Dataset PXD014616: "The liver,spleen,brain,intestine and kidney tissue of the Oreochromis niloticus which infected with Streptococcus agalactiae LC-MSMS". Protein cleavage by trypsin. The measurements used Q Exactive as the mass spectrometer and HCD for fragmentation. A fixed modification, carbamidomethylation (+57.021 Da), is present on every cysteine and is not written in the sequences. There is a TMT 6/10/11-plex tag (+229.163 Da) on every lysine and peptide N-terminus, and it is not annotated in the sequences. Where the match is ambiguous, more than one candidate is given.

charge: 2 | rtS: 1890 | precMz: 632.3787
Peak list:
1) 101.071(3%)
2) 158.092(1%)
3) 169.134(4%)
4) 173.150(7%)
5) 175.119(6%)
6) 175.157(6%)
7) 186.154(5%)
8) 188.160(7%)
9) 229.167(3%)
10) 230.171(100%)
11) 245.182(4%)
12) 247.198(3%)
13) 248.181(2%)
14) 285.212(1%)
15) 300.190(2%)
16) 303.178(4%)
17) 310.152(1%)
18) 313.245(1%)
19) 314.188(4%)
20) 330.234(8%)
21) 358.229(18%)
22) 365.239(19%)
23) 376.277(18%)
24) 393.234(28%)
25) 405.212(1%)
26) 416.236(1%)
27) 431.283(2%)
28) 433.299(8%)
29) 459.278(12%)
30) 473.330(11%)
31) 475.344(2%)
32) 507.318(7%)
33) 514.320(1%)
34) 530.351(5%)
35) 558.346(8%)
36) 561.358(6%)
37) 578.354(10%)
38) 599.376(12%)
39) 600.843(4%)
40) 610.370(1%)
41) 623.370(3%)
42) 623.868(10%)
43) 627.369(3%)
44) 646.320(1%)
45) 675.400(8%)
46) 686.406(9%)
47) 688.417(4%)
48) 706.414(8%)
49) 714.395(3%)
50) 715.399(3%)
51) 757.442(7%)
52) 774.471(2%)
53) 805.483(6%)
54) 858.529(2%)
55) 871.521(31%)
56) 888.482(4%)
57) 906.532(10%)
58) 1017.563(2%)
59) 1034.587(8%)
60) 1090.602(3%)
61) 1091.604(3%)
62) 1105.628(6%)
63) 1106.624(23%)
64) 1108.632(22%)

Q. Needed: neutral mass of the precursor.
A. 1262.743 Da, calculated as (m/z − 1.00728) × 2.

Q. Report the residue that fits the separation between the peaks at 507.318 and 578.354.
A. Gap of 71.036 observed, consistent with residue mass 71.037 for alanine (A).

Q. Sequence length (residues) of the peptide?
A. Length: 7 residues.

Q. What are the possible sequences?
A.
1) QTVQAMK	99%

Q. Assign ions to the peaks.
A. immonium Q = 101.071; cleaved tag = 230.171; a1 = 330.234; b1 = 358.229; y1 = 376.277; a2 = 431.283; b2 = 459.278; y2 = 507.318; a3 = 530.351; b3 = 558.346; y3 = 578.354; prec-H2O++ = 623.370; prec-NH3++ = 623.868; b4 = 686.406; y4 = 706.414; b5 = 757.442; y5 = 805.483; b6 = 888.482; y6 = 906.532

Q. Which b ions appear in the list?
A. b1, b2, b3, b4, b5 and b6.

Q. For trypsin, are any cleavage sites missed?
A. None were missed.

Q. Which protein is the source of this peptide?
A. Inter-alpha-trypsin inhibitor heavy chain 2 (ITIH2, A0A669C0R3), residues 331 to 337.

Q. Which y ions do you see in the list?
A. y1, y2, y3, y4, y5 and y6.